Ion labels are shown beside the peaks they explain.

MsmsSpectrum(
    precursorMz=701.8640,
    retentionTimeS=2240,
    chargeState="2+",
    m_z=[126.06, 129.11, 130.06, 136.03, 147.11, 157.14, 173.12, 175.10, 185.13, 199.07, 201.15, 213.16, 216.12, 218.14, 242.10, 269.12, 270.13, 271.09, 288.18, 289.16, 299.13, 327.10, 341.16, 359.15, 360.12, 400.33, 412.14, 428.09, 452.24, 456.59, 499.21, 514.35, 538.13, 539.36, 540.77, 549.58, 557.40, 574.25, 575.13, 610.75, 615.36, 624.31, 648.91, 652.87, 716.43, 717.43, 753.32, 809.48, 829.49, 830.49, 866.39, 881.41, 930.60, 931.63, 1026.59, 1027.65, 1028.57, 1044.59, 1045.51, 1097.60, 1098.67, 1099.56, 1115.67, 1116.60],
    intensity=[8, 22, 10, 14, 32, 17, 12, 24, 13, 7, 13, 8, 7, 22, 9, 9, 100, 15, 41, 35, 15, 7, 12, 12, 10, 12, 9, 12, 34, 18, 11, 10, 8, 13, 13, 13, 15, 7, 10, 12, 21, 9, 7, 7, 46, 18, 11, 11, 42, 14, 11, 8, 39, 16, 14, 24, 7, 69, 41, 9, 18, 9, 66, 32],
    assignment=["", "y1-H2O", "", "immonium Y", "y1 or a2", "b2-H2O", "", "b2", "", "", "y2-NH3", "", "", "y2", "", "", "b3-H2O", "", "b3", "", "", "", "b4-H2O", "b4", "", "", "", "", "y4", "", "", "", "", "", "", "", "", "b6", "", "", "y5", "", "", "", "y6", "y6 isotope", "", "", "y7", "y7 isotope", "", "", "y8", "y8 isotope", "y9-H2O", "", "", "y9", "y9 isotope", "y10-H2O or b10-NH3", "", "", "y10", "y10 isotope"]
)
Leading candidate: SSLANTLTYYAAK - 99%
Elemental formula: C63H99N15O21; Mass error: -0.4 ppm; Share of listed intensity explained: 64%; Bonds covered: 9 of 12; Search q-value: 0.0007; Protein match: Endoglucanase F (celCCF, P37698); Neutral mass: 1401.713 Da; Residues whose order the peaks leave open: Y10-A11, A12-K13

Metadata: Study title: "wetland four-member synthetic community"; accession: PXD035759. Recorded for this sample: organism: Ruminiclostridium cellulolyticum + Desulfovibrio vulgaris + Methanospirillum hungatei + Methanosaeta concilii; strain: H10 + Hildenborough + JF-1 + GP6; material: cells (quad-culture cell pellet); medium: modified VM medium with 10 g/L cellulose. The protease here was trypsin. Fragmentation was carried out by HCD, with LTQ Orbitrap Elite as the instrument. Low-resolution MS/MS; allow 0.5 m/z on fragment masses.